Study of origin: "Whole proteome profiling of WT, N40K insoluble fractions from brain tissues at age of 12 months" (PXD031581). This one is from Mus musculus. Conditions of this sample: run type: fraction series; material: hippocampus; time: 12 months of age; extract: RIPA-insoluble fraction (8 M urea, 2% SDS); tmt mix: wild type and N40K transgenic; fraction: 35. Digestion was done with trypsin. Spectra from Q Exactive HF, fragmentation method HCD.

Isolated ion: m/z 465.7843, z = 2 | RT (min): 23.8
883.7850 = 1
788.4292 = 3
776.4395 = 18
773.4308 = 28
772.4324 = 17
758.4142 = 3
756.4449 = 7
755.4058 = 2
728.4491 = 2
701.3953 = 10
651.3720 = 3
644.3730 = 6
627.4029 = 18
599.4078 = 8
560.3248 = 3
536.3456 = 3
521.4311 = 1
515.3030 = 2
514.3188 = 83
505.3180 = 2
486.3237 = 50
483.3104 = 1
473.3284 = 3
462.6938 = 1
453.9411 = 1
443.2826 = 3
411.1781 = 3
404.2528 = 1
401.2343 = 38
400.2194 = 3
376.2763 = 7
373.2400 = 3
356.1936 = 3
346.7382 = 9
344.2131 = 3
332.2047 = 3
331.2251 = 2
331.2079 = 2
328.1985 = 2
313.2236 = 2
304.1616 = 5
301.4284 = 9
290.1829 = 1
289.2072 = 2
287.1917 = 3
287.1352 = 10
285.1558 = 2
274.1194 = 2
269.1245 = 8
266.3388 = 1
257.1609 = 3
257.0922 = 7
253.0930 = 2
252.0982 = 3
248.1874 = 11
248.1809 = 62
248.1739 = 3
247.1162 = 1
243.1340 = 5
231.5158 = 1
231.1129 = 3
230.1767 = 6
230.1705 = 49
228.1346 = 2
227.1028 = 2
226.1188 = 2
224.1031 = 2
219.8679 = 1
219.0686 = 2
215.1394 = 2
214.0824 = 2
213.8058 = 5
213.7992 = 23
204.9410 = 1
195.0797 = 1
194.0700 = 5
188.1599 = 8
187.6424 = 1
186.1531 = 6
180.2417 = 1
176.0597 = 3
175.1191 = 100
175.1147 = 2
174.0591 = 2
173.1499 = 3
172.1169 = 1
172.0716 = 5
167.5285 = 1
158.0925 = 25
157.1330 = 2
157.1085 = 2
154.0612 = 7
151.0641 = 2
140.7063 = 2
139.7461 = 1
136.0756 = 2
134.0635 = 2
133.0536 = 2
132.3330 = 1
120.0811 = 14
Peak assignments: 175.1191 y1, 304.1616 y2, 644.3730 y6, 287.1917 b1, 344.2131 b2, 401.2343 b3, 514.3188 b4, 627.4029 b5, 756.4449 b6, 157.1085 y1-H2O, 158.0925 y1-NH3, 287.1352 y2-NH3, 400.2194 y3-NH3, 373.2400 a3, 486.3237 a4, 599.4078 a5, 728.4491 a6, 228.1346 int GGL, 230.1705 cleaved tag
Potential peptides:
#1 (tmt)-GGGLIER	98%
Modifications: a TMT 6/10/11-plex tag on the N-terminus; Molecular formula: C37[13C]4H72N11[15N]O12; Precursor mass error: +4.6 ppm; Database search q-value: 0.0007; Source protein: ADP-ribosylhydrolase ARH1 (Adprh, P54923); Taxon: Mus musculus; Precursor neutral mass: 929.554 Da; Residues the ladder does not order: none